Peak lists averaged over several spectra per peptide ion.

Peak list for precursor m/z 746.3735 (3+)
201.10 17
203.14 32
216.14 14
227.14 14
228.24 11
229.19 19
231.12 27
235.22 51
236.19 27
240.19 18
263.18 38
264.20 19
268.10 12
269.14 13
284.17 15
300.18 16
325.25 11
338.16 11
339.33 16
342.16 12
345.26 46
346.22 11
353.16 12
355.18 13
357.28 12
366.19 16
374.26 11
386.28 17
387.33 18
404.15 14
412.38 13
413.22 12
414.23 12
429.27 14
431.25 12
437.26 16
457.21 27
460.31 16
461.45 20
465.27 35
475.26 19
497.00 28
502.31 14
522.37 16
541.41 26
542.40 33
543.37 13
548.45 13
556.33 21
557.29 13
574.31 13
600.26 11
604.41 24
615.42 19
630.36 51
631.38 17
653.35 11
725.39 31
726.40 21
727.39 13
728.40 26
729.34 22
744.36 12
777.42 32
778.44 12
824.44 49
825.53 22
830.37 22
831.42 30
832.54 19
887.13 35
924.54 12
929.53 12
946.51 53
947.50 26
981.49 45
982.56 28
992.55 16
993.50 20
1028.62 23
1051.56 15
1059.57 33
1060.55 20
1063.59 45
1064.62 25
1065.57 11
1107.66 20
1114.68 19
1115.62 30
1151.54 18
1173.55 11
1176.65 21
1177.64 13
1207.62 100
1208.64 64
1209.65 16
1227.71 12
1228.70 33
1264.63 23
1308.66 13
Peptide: VMFSPPGNVTPEGFFGIDGLR, 0.99
Mods: none
Elemental formula: C103H153N25O29S
Cleavages seen: 11 of 20
Source protein: Transcriptional repressor PifC (pifC, P10030)
Interpreted peaks: 1207.62 y11+ | 1208.64 y11+ isotope | 630.36 y6+ | 345.26 y3+ | 981.49 y9+ | 465.27 b4+ | 887.13 y17++ | 777.42 y7+ | 203.14 a2+ | 982.56 y9+ isotope | 231.12 b2+ | 604.41 y11++ | 830.37 b8+ | 631.38 y6+ isotope | 460.31 y4+ | 437.26 a4+ | 1308.66 y12+ | 924.54 y8+ | 929.53 b9+ | 778.44 y7+ isotope

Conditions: Organism of origin: Escherichia coli. The data were collected using HCD fragmentation. Low-resolution MS/MS; allow 0.5 m/z on fragment masses.